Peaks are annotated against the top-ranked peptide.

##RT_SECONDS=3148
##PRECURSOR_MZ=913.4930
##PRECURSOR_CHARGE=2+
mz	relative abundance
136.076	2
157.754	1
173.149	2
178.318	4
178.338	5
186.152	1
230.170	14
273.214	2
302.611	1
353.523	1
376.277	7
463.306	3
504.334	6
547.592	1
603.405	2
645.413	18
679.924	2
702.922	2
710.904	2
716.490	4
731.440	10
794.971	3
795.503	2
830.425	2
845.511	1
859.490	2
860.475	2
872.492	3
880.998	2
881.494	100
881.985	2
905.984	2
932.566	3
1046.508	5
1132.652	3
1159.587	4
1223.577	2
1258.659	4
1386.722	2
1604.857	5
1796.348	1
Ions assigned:
y1 376.277
y2 504.334
y3 603.405
y4 716.490
y6 932.566
y7^2+ 645.413
y8^2+ 702.922
b8 1223.577
b5-CH4SO 830.425
b7-CH4SO 1046.508
b8-CH4SO 1159.587
b9-CH4SO 1258.659
b10-CH4SO 1386.722
prec-CH4SO^2+ 881.494
tag ion 230.170
Sequence: (ac)-M(ox)TMDK(tmt)SELVQK(tmt) (confidence 70%) / (ac)-MTM(ox)DK(tmt)SELVQK(tmt) (confidence 30%)
Protein's organism: Homo sapiens | Neutral mass: 1824.971 Da

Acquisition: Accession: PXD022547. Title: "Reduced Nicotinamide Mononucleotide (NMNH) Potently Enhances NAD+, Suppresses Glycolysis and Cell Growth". The sample is from Homo sapiens. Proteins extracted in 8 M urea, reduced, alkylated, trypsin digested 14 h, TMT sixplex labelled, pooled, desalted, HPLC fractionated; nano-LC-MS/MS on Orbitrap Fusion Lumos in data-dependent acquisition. The sample: material: cultured cells. Digestion enzyme: trypsin. MS/MS on Orbitrap Fusion Lumos, fragmentation by HCD.